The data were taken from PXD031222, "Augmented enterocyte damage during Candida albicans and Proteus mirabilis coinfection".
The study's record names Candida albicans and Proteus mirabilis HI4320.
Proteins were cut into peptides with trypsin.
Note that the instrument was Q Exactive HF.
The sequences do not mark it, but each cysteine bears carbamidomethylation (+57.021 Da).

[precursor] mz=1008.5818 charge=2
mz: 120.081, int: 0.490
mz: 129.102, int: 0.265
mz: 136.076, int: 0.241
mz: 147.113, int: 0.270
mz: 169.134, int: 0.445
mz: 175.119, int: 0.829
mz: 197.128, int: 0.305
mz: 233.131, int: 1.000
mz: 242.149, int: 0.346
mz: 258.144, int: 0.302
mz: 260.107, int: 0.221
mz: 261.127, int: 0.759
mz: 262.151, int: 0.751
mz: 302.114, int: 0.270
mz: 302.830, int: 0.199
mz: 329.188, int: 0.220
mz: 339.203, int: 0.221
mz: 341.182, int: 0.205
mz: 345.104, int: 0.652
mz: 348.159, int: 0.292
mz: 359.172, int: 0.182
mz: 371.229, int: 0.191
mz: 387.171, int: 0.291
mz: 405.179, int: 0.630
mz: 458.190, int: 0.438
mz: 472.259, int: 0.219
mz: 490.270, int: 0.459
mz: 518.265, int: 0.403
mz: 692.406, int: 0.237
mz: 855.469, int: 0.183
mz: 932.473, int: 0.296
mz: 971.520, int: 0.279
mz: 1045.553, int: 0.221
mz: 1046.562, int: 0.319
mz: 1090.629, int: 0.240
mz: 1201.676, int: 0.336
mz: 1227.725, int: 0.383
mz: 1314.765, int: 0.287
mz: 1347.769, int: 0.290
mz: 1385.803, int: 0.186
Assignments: immonium F = 120.081 | y1-H2O = 129.102 | y1 = 147.113 | b2-CH4SO = 197.128 | a2 = 233.131 | int GIA = 242.149 | int ISG = 258.144 | b2 = 261.127 | int PGIA = 339.203 | b4-CH4SO = 341.182 | b3 = 348.159 | int ISGI = 371.229 | b4-H2O = 387.171 | b4 = 405.179 | a5 = 490.270 | b5 = 518.265 | y13 = 1314.765 | y14 = 1385.803
Shortlist:
1. M[Oxidation]ISGILASPGIAFGQALLLK, probability 0.90
Calculated monoisotopic mass: 2015.1489 Da
Backbone bonds with an ion: 7 of 19
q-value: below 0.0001
Protein match: Phosphoenolpyruvate-protein phosphotransferase (ptsI, B4EZR7)
Species: Proteus mirabilis
Order not shown by the fragments: M1-I2, S8-L19